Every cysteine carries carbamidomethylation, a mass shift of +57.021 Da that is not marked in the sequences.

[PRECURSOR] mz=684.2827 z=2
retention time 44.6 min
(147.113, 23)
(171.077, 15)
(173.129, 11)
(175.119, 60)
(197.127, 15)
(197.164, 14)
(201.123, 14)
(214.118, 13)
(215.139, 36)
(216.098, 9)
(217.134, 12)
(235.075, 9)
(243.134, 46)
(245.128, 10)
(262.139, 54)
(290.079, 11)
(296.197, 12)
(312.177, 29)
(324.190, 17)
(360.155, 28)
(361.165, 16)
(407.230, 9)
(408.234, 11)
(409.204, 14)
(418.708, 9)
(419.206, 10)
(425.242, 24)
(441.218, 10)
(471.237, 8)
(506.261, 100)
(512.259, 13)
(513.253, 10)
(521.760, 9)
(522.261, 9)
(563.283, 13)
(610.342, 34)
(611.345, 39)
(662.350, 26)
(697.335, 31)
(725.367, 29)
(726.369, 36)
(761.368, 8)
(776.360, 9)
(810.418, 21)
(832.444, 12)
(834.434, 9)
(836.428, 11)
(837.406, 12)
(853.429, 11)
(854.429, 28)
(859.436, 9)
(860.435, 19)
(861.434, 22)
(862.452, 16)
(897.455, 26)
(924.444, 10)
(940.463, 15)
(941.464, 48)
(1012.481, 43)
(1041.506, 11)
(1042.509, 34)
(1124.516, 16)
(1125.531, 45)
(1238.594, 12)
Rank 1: no peptide assigned
Precursor neutral mass: 1366.551 Da

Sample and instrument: Derived from Cupriavidus metallidurans CH34. Cupriavidus metallidurans CH34 and its plasmid-free derivative AE104 were challenged with a toxic metal mix or starved of metals with EDTA and compared with untreated controls. Label-free bottom-up proteomics measured the proteome changes after 3 hours (1.5 cell duplications), in soluble and membrane fractions. Recorded for this sample: medium: Tris-buffered mineral salt medium with sodium gluconate. For digestion, trypsin was used. Fragment spectra were generated by HCD and measured on Orbitrap Exploris 480.